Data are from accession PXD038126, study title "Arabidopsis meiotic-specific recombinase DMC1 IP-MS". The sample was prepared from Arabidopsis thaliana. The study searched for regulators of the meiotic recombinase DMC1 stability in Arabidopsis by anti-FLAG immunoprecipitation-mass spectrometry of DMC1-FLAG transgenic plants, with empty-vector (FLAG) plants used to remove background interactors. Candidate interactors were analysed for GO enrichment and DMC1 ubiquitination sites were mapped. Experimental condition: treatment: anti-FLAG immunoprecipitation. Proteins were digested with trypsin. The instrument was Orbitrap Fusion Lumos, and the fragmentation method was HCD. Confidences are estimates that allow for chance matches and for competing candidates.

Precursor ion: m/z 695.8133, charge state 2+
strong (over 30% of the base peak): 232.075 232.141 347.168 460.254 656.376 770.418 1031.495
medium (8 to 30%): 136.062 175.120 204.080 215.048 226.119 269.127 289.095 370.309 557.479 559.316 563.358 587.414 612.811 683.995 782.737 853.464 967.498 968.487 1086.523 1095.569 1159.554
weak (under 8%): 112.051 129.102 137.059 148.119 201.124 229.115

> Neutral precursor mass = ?
It is 1389.612 Da, since (m/z − 1.00728) × 2 gives that value.

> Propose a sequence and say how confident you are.
AC(cam)QNM(ox)NPVIDGR
Assignment confidence: firm, 99%

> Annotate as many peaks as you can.
y1	175.120
a2	204.080
b2	232.075
y2	232.141
internal C(cam)Q	289.095
y3	347.168
y4	460.254
y5	559.316
y6	656.376
y7	770.418
y9-CH4SO	967.498
y9	1031.495
y10	1159.554